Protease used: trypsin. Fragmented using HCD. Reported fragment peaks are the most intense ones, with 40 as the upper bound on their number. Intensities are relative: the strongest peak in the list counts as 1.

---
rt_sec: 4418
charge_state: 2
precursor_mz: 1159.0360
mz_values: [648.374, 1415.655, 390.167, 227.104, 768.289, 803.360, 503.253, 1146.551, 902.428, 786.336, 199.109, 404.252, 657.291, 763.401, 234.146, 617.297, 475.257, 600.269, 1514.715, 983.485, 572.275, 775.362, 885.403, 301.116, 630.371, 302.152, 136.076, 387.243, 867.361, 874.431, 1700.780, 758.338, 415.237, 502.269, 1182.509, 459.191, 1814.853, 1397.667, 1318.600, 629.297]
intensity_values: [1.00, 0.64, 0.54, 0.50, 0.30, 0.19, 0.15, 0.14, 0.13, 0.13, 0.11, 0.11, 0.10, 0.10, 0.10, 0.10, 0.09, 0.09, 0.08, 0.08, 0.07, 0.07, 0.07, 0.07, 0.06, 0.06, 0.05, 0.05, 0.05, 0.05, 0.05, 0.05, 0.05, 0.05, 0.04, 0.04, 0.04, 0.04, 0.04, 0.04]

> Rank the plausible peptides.
PEYLNGEVPGDYGYDPFGLSK
Conf.: firm, 99%

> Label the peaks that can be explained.
648.37: y6
1415.66: y13
390.17: b3
227.10: b2
803.36: b7
503.25: b4
1146.55: y10
902.43: b8
786.34: b7-17
199.11: a2
404.25: y4
657.29: b6-17
763.40: y7
234.15: y2
617.30: b5
475.26: a4
600.27: b5-17
1514.72: y14
983.49: y9
775.36: a7
885.40: b8-17
301.12: int. NGE
302.15: int. PFG
136.08: imm. Y
874.43: a8
1700.78: y16
415.24: int. PFGL
502.27: int. PFGLS
1318.60: y12

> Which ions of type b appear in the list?
b2, b3, b4, b5, b7 and b8.

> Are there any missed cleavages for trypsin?
No site was missed.

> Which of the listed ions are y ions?
y2, y4, y6, y7, y9, y10, y12, y13, y14 and y16.